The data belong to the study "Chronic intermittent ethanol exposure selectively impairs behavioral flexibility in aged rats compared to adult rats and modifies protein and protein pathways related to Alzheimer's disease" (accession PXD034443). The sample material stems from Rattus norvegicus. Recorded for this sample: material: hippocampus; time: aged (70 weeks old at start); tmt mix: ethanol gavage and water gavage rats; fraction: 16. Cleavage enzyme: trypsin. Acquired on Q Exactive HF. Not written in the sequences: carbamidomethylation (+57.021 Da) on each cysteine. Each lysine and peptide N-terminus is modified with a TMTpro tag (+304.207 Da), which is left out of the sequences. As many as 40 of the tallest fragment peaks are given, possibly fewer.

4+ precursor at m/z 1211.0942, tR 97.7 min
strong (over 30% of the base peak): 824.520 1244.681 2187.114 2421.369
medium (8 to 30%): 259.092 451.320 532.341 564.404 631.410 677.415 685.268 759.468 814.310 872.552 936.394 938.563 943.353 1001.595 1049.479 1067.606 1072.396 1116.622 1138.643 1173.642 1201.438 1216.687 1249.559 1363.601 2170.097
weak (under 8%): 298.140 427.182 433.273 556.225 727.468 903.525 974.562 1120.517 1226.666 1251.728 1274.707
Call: QVVQLEN[+0.9840]GAPAEEEEEEEEPIPPMSSYCLLAENPYIK
ID confidence: 0.99
Molecular formula: C200[13C]14H332N44[15N]4O74S2; Monoisotopic mass: 4840.3484 Da; Precursor error: -0.1 ppm; Explained intensity: 77%; Protein: AP-3 complex subunit delta-1 (Ap3d1, F7F0K5); Location: 947-983; Protein's organism: Rattus norvegicus
Ions assigned: [(451.320, "y(1)"), (564.404, "y(2)"), (727.468, "y(3)"), (824.520, "y(4)"), (938.563, "y(5)"), (1067.606, "y(6)"), (1138.643, "y(7)"), (1251.728, "y(8)"), (2187.114, "y(16)"), (433.273, "b(1)"), (532.341, "b(2)"), (631.410, "b(3)"), (759.468, "b(4)"), (872.552, "b(5)"), (1001.595, "b(6)"), (1116.622, "b(7)"), (1173.642, "b(8)"), (1244.681, "b(9)"), (2170.097, "y(16)-NH3"), (1226.666, "b(9)-H2O"), (1216.687, "a(9)"), (259.092, "int EE"), (298.140, "int PAE"), (427.182, "int PAEE"), (556.225, "int PAEEE"), (685.268, "int PAEEEE")]